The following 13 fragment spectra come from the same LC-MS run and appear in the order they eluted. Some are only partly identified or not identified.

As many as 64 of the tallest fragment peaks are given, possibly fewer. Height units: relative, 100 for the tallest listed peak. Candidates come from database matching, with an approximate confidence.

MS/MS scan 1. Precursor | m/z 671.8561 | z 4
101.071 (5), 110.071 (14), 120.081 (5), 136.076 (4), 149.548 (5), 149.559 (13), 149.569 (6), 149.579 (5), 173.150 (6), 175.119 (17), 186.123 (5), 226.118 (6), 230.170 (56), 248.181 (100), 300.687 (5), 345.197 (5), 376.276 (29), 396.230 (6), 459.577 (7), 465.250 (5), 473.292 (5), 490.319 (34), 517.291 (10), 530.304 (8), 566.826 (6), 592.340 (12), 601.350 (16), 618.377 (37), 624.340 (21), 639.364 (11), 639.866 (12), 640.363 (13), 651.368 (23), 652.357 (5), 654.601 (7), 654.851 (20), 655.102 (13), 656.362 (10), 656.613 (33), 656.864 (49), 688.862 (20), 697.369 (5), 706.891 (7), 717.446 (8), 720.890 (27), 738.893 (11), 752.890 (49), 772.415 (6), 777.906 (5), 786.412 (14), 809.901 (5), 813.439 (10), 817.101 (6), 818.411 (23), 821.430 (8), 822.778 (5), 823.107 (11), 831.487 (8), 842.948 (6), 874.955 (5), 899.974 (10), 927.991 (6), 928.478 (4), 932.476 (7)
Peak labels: immonium Q = 101.071 | tag ion = 230.170 | y1 = 376.276 | y2-NH3 = 473.292 | y2 = 490.319 | y3-NH3 = 601.350 | y3 = 618.377 | y4 = 717.446 | y5 = 831.487
Best hit: [+229.1629]-M[+15.9949]SMK[+229.1629]E[+57.0215]VDEQMLNVQNK[+229.1629], very low, 20% or [+229.1629]-M[+15.9949]SMK[+229.1629]EVDE[+57.0215]QMLNVQNK[+229.1629], very low, 15% or [+229.1629]-M[+15.9949]SMK[+229.1629]EVDEQM[+57.0215]LNVQNK[+229.1629], very low, 15% or [+229.1629]-M[+15.9949]SM[+57.0215]K[+229.1629]EVDEQMLNVQNK[+229.1629], very low, 10% or something unlisted, low, 40%
The peaks do not settle the modification site.

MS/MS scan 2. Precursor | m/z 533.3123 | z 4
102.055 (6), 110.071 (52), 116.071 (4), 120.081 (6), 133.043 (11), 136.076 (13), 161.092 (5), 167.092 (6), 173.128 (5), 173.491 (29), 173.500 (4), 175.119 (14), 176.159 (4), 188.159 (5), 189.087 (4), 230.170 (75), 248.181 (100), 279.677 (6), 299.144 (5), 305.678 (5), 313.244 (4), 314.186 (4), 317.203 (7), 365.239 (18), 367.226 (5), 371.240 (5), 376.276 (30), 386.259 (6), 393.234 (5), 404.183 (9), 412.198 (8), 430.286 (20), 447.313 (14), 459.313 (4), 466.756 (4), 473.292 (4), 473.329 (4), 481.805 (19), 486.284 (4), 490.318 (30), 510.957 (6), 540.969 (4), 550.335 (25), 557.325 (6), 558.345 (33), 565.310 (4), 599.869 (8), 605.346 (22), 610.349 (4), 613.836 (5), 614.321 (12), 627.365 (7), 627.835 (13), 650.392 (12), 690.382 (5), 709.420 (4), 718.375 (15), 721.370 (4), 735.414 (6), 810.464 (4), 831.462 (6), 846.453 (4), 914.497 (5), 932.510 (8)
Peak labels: immonium H = 110.071 | immonium C(cam) = 133.043 | tag ion = 230.170 | b1 = 317.203 | y6+++ = 367.226 | y1 = 376.276 | b2 = 430.286 | y3-NH3 = 473.292 | y5++ = 481.805 | y3 = 490.318 | y6++ = 550.335 | b3 = 558.345 | y7++ = 599.869 | y4 = 605.346 | internal-HK[+229.1629]N[+0.9840] = 610.349 | y8++ = 650.392 | a4 = 690.382 | internal-VHK[+229.1629]N[+0.9840] = 709.420 | b4 = 718.375 | b5 = 831.462 | b6-H2O = 914.497 | b6 = 932.510
Best hit: [+229.1629]-SIQC[+57.0215]LTVHK[+229.1629]N[+0.9840]GGK[+229.1629], very high, 99%

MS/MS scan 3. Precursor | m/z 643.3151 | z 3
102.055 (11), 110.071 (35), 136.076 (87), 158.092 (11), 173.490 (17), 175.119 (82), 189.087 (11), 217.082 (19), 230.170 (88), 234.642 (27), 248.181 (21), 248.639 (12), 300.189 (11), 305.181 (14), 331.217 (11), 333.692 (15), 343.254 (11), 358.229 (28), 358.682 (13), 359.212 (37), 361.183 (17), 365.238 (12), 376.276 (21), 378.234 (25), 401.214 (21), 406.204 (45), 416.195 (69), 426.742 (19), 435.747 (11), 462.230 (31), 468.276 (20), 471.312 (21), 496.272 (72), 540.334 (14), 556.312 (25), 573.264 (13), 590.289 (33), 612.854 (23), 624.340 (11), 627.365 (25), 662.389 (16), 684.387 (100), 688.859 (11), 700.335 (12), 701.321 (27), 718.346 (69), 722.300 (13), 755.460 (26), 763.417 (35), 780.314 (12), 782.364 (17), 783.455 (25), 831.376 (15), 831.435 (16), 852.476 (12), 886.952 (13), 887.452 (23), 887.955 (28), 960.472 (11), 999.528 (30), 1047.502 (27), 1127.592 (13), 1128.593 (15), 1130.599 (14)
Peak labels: immonium E = 102.055 | y1-NH3 = 158.092 | y1 = 175.119 | tag ion = 230.170 | b1 = 358.229 | y3 = 361.183 | y4 = 462.230 | b2 = 471.312 | b3-H3PO4 = 540.334 | y5-NH3 = 573.264 | y5 = 590.289 | b4-H3PO4 = 627.365 | b5-H3PO4 = 684.387 | y6-H2O = 700.335 | y6-NH3 = 701.321 | y6 = 718.346 | b5 = 782.364 | b6-H3PO4 = 783.455 | y7 = 831.435 | y8 = 960.472 | b8-H3PO4 = 999.528 | y9 = 1047.502
Best hit: [+229.1629]-QLS[+79.9663]SGVSEIQQTADR, high, 90% or [+229.1629]-QLSS[+79.9663]GVSEIQQTADR, very low, 5%
The peaks do not settle the modification site.

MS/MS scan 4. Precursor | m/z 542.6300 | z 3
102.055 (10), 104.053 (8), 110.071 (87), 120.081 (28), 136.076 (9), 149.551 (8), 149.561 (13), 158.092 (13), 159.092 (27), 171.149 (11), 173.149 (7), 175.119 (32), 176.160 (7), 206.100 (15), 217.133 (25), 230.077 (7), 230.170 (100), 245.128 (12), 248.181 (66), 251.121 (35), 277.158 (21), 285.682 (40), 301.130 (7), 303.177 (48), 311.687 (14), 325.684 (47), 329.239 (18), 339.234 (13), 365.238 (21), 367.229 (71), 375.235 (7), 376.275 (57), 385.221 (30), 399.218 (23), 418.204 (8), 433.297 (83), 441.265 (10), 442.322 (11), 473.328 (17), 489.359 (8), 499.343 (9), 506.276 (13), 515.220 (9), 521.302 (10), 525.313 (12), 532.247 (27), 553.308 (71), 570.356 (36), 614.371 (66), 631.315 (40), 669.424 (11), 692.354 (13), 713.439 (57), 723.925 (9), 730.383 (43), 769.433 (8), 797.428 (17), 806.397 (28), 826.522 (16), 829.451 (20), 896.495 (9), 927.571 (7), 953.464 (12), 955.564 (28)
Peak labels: immonium H = 110.071 | immonium F = 120.081 | y1-NH3 = 158.092 | immonium W = 159.092 | y1 = 175.119 | internal-PF-CO = 217.133 | internal-ND = 230.077 | tag ion = 230.170 | internal-PF = 245.128 | b2++ = 277.158 | y3 = 303.177 | b3++ = 325.684 | a1 = 339.234 | b1 = 367.229 | b4++ = 399.218 | y4 = 418.204 | y5-NH3 = 515.220 | a2 = 525.313 | y5 = 532.247 | b2 = 553.308 | y6 = 631.315 | y7 = 730.383 | a4 = 769.433 | b4 = 797.428 | y8 = 829.451 | b5 = 896.495
Best hit: [+229.1629]-HWPFVVVNDAGR, very high, 99%

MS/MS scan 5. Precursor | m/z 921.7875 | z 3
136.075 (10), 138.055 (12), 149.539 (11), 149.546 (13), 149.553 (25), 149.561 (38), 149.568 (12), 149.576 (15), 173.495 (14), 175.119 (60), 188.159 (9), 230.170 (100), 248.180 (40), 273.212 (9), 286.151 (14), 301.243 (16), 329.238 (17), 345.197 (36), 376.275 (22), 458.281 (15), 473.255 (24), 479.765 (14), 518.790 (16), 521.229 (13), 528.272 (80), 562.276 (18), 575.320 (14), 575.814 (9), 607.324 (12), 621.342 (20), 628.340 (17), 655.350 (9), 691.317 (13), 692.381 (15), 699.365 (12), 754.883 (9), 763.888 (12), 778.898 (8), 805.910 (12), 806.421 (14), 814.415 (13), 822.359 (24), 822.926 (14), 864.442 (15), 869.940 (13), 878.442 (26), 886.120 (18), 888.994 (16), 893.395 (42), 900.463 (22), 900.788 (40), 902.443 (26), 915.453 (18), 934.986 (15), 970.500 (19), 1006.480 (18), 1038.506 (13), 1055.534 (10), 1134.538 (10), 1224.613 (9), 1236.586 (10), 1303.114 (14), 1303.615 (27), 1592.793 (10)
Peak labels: immonium Y = 136.075 | y1 = 175.119 | tag ion = 230.170 | y2-NH3 = 286.151 | a1 = 301.243 | b1 = 329.238 | b6++ = 528.272 | y4 = 562.276 | y5 = 691.317 | b11-H2O++ = 754.883 | b11++ = 763.888 | b12++ = 814.415 | y6 = 822.359 | b13++ = 878.442 | y7 = 893.395 | prec-NH3+++ = 915.453 | b14++ = 934.986 | b15++ = 970.500 | y8 = 1006.480 | b6-NH3 = 1038.506 | b6 = 1055.534 | y9 = 1134.538 | b8-NH3 = 1224.613
Best hit: [+229.1629]-VYYREDVSPSTTQLAMEC[+57.0215]VQR picked at isotope +2, very high, 99%

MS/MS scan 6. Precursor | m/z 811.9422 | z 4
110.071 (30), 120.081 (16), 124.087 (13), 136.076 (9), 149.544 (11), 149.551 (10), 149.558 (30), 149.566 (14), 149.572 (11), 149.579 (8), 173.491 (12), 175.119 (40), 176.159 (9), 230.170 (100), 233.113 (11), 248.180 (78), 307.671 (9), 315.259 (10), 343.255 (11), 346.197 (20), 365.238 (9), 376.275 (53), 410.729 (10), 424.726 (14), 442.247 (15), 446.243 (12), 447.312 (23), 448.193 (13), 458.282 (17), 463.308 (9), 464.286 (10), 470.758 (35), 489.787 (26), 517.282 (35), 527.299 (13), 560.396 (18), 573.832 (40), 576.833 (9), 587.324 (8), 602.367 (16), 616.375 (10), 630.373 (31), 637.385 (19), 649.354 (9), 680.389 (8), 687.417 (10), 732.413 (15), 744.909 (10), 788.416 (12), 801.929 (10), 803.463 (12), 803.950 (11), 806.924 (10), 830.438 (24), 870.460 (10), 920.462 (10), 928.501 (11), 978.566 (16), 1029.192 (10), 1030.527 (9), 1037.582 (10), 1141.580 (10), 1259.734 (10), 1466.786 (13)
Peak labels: immonium H = 110.071 | immonium F = 120.081 | tag ion = 230.170 | y1 = 376.275 | b4++ = 464.286 | y4 = 637.385 | b8++ = 680.389 | b9++ = 744.909 | b17+++ = 788.416 | b10++ = 801.929 | b11++ = 830.438 | b12-NH3++ = 870.460 | b13++ = 928.501
Best hit: [+229.1629]-QK[+229.1629]PDGVFEENGPVIHQEMIGGFK[+229.1629] picked at isotope +1, high, 90%

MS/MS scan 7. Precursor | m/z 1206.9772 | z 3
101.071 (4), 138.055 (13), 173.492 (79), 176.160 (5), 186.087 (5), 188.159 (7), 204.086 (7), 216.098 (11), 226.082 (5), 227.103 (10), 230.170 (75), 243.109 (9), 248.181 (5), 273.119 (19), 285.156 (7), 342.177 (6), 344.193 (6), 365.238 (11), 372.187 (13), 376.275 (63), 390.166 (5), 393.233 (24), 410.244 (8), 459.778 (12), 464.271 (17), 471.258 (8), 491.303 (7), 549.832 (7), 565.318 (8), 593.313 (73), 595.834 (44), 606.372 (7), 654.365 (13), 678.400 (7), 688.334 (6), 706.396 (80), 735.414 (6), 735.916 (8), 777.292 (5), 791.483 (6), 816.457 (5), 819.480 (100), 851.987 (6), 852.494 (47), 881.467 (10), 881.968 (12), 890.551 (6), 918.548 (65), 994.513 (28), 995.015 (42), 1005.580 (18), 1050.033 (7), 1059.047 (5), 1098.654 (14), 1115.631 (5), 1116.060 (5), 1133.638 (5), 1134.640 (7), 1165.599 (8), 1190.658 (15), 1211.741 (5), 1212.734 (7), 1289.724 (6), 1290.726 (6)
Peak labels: immonium Q = 101.071 | internal-QG = 186.087 | internal-SQ = 216.098 | internal-PE = 227.103 | tag ion = 230.170 | internal-NQ = 243.109 | internal-SQG = 273.119 | internal-QGV = 285.156 | internal-VNQ = 342.177 | a1 = 365.238 | internal-VSQG = 372.187 | y1 = 376.275 | internal-PEY = 390.166 | b1 = 393.233 | b2 = 464.271 | y2 = 491.303 | y5++ = 549.832 | a3 = 565.318 | b3 = 593.313 | y6++ = 606.372 | y3 = 654.365 | a4 = 678.400 | b4 = 706.396 | y8++ = 735.414 | y8++ isotope = 735.916 | internal-PEYEEE = 777.292 | a5 = 791.483 | b5 = 819.480 | y10++ = 881.467 | y10++ isotope = 881.968 | a6 = 890.551 | b6 = 918.548 | y12++ = 994.513 | y12++ isotope = 995.015 | b7 = 1005.580 | y13-NH3++ = 1050.033 | y5 = 1098.654 | b8-H2O = 1115.631 | b8 = 1133.638 | b8 isotope = 1134.640 | b9 = 1190.658 | y6 = 1211.741 | b10 = 1289.724 | b10 isotope = 1290.726
Best hit: [+229.1629]-YAELLVSQGVVNQPEYEEEISK[+229.1629]YDK[+229.1629] picked at isotope +1, moderate, 75% or [+229.1629]-YAELLVSQGVVN[+0.9840]QPEYEEEISK[+229.1629]YDK[+229.1629], very low, 10% or something unlisted, very low, 15%

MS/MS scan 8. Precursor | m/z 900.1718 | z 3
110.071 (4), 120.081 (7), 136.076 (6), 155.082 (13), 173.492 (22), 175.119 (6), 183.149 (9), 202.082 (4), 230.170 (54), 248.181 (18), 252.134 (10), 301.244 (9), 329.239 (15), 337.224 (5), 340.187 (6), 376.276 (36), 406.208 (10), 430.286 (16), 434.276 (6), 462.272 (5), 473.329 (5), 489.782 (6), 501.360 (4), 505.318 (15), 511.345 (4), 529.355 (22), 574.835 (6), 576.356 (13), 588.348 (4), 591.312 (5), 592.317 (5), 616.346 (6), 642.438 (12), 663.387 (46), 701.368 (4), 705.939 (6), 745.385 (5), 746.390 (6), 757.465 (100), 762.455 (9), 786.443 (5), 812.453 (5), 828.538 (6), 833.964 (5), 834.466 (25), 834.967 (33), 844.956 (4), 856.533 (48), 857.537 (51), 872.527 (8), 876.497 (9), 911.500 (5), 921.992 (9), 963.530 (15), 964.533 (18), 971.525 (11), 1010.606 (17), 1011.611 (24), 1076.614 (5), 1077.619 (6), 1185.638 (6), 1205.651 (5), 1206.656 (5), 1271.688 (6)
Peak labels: internal-PG = 155.082 | internal-SN = 202.082 | tag ion = 230.170 | internal-PGP = 252.134 | a1 = 301.244 | b1 = 329.239 | y1 = 376.276 | internal-PGPPG = 406.208 | b2 = 430.286 | internal-PPGPI = 462.272 | a3 = 501.360 | y2 = 505.318 | b3-H2O = 511.345 | b3 = 529.355 | y3 = 576.356 | b4 = 642.438 | y4 = 663.387 | b5 = 757.465 | y5 = 762.455 | a6 = 828.538 | y14++ = 844.956 | b6 = 856.533 | b6 isotope = 857.537 | y6 = 876.497 | y16++ = 921.992 | y7 = 963.530 | y7 isotope = 964.533 | y17++ = 971.525 | b8 = 1010.606 | y8 = 1076.614 | y8 isotope = 1077.619 | y21++ = 1185.638
Best hit: [+229.1629]-VTVLDVPGPPGPIEISNVSAEK[+229.1629], carrying a sodium ion in place of a proton (+21.982 Da) at an undetermined site, high, 90%

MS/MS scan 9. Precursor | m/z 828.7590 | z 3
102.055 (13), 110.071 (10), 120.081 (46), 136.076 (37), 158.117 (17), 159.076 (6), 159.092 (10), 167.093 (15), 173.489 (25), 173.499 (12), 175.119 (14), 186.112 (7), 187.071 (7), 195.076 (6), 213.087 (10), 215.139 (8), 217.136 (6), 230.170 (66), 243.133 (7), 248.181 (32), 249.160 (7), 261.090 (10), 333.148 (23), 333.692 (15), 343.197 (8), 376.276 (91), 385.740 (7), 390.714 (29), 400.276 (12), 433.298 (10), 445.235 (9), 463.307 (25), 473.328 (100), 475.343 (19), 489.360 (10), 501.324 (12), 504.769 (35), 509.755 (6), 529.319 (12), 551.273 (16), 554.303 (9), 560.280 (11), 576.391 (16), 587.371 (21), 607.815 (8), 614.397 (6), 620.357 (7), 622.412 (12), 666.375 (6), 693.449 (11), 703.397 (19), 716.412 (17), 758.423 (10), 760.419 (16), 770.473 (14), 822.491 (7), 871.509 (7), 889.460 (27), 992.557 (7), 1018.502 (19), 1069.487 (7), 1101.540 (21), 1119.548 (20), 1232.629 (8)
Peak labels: immonium E = 102.055 | immonium Y = 136.076 | immonium W = 159.092 | tag ion = 230.170 | y1 = 376.276 | b2 = 400.276 | y2 = 473.328 | b3 = 501.324 | y3 = 587.371 | b4 = 703.397 | y4 = 716.412 | b5 = 760.419 | b6 = 889.460 | y6 = 992.557 | b7 = 1018.502 | b8-H2O = 1101.540 | b8 = 1119.548 | b9 = 1232.629
Best hit: [+229.1629]-GITW[+15.9949]GEETLMEYLENPK[+229.1629], high, 90%

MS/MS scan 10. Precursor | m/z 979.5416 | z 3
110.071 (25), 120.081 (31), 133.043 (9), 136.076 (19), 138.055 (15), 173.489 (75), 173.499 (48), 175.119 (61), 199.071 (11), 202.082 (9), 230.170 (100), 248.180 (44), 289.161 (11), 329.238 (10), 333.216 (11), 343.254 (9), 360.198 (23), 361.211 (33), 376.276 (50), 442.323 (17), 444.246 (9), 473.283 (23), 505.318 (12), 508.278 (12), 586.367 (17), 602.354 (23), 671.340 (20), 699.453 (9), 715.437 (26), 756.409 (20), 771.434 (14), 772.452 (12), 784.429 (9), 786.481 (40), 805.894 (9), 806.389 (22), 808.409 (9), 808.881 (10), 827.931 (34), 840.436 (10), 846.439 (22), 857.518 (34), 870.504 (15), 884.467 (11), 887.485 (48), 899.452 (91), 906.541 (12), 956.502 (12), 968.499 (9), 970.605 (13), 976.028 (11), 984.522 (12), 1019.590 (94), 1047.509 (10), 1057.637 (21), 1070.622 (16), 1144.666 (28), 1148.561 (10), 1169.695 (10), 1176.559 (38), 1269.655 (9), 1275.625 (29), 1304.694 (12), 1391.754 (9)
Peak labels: immonium F = 120.081 | immonium Y = 136.076 | y1 = 175.119 | tag ion = 230.170 | a1 = 333.216 | b1 = 361.211 | b2 = 508.278 | b3 = 671.340 | internal-PEK[+229.1629]GD = 756.409 | y7 = 771.434 | b4 = 784.429 | b10++ = 827.931 | y8 = 870.504 | b11++ = 884.467 | b5 = 899.452 | y15++ = 906.541 | b13++ = 984.522 | y17++ = 1019.590 | y10 = 1070.622 | y11 = 1169.695
Best hit: [+229.1629]-MFYIDPEK[+229.1629]GDIVTVVSPALLDR, very high, 99%

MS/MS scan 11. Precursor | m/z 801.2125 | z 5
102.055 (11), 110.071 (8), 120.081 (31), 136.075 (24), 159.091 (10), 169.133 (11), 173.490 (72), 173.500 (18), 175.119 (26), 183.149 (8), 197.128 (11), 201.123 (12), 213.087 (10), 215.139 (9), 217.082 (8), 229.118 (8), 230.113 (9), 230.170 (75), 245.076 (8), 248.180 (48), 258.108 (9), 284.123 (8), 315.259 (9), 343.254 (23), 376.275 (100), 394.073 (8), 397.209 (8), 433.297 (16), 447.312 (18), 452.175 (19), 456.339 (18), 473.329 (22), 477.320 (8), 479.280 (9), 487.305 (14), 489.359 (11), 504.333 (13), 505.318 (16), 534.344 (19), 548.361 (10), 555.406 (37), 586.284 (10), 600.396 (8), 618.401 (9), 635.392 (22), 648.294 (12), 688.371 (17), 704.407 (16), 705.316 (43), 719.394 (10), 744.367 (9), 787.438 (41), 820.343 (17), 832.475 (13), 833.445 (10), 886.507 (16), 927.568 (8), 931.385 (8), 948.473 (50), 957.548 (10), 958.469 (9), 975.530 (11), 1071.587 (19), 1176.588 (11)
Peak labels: immonium E = 102.055 | internal-ATG = 230.113 | tag ion = 230.170 | internal-PEG = 284.123 | y1 = 376.275 | internal-IPEG = 397.209 | y2 = 477.320 | y3 = 534.344 | y4 = 635.392 | b4 = 688.371 | b5 = 787.438 | b6 = 886.507 | b7 = 957.548 | b8 = 1071.587
Best hit: [+229.1629]-VTEEVVANIPEGLTPDLVQEAC[+57.0215]ESELNEATGTK[+229.1629] picked at isotope +1, high, 90%

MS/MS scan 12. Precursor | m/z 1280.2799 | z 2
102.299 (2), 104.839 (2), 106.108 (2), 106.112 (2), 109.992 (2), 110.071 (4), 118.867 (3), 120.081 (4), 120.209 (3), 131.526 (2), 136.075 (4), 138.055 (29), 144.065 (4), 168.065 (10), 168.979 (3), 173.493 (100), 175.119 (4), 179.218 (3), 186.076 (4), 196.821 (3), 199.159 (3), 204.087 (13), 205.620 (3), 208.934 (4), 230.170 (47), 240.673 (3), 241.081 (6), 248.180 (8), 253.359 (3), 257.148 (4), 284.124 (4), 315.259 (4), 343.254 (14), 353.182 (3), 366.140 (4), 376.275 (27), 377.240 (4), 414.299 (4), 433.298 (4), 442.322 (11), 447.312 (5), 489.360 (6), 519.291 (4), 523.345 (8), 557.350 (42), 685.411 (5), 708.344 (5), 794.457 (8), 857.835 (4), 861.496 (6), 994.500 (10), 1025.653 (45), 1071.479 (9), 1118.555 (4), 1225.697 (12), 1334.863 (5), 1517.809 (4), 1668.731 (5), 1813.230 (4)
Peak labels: tag ion = 230.170 | internal-ADP = 284.124 | a1 = 315.259 | b1 = 343.254 | y1 = 376.275 | b2 = 442.322 | y2 = 489.360 | b3 = 557.350 | b4 = 685.411 | y7 = 1025.653 | b9 = 1225.697 | y10 = 1334.863
Best hit: [+229.1629]-LVN[+0.9840]QQLLADPLVPPQLTIK[+229.1629], moderate, 80% or something unlisted, very low, 20%

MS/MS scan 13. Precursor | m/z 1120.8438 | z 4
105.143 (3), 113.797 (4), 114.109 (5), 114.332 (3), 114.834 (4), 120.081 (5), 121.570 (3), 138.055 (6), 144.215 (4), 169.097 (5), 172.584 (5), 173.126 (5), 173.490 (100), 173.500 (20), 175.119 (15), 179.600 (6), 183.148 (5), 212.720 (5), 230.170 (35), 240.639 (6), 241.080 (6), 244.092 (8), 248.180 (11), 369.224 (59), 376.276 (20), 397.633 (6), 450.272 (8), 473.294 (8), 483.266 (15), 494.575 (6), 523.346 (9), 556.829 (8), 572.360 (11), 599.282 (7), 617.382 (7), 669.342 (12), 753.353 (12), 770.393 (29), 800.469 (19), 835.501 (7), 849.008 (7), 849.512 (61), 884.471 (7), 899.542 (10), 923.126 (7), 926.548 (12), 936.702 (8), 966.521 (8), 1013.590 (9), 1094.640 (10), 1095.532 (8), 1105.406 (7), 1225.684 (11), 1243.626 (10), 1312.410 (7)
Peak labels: immonium F = 120.081 | internal-PA = 169.097 | y1 = 175.119 | tag ion = 230.170 | internal-NE = 244.092 | y3 = 369.224 | b3 = 473.294 | y4 = 483.266 | b4 = 572.360 | internal-PPAAFD = 599.282 | y5 = 669.342 | y6 = 770.393 | b6 = 800.469 | b12++ = 849.512 | b7 = 899.542 | b14++ = 926.548 | b8 = 1013.590 | b18++ = 1094.640 | b20++ = 1225.684 | y10 = 1243.626
Best hit: [+229.1629]-ATAVVEVNVLDK[+229.1629]PGPPAAFDITEVTNESC[+57.0215]LLTWNPPR picked at isotope +1, moderate, 80% or [+229.1629]-ATAVVEVNVLDK[+229.1629]PGPPAAFDITEVTN[+0.9840]ESC[+57.0215]LLTWNPPR, very low, 5%
A deamidated peptide is hard to tell from a heavier isotope of the unmodified one.

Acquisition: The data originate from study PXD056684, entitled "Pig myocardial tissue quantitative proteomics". Source organism: Sus scrofa domesticus. Sample details: strain: Large White; material: myocardial tissue. Proteins were cut into peptides with trypsin. Instrument and fragmentation method: Orbitrap Fusion, HCD.